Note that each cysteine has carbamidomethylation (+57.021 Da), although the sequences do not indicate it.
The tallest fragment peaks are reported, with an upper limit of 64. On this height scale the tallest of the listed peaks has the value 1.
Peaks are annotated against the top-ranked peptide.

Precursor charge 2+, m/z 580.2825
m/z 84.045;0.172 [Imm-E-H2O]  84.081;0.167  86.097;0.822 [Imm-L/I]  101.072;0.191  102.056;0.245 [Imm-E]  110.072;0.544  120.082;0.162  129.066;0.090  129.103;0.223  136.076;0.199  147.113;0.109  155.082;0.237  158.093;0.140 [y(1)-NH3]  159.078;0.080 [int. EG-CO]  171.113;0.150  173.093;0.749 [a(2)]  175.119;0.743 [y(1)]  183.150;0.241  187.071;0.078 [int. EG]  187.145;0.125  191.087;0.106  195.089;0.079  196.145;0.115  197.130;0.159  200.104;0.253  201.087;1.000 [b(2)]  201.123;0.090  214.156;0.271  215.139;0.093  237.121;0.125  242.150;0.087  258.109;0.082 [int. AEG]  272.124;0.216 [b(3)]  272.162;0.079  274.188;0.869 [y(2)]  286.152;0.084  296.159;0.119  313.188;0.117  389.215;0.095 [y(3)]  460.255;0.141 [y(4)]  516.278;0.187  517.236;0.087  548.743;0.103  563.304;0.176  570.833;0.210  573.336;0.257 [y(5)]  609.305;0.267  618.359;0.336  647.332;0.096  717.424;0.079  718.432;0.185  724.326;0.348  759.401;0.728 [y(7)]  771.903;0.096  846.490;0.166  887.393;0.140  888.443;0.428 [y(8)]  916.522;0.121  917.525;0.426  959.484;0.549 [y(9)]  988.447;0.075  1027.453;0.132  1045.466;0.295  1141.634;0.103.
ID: AEAEGELADVR
Conf.: high
PTMs: none
Chemical formula: C47H78N14O20
Calculated monoisotopic mass: 1158.5517 Da
Matched intensity: 49%
Backbone bonds with an ion: 8 of 10
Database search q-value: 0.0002
Protein match: Peptide chain release factor 2 (prfB, A0ABY3Z5C9)
Position in protein: 107-117
Taxon: Streptomyces rimosus

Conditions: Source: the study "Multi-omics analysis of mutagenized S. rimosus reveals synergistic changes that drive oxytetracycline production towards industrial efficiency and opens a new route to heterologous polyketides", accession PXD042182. The sample was obtained from Streptomyces rimosus subsp. rimosus. Recorded for this sample: material: cells. Proteins were subjected to digestion with trypsin. Acquisition was done on Q Exactive HF. Note that fragments of known charge are reported as if singly charged.